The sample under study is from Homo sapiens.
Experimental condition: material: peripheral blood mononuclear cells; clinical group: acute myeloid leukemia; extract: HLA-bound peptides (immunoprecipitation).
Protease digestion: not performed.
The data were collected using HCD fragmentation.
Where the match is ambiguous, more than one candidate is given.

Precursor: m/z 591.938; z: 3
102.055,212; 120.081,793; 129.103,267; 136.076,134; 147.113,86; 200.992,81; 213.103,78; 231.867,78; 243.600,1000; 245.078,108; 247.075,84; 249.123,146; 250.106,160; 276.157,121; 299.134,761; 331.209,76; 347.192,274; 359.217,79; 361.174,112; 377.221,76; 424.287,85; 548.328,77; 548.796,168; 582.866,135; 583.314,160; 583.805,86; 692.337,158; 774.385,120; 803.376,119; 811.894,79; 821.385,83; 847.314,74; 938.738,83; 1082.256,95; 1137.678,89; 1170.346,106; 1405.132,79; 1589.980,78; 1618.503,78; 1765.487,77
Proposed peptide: TKFNADEFEDMVAEK (confidence 0.90)
Mods: none | Theoretical neutral mass: 1772.7927 Da | Bond coverage: 6 of 14 | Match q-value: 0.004 | From protein: Large ribosomal subunit protein uL16 (RPL10, P27635) | Location: 174-188
Ion assignments: 147.11: y1+, 276.16: y2+, 347.19: y3+, 692.34: y6+, 821.39: y7+, 377.22: b3+, 129.10: y1-H2O+, 803.38: y7-H2O+, 359.22: b3-H2O+, 102.06: imm(E), 120.08: imm(F)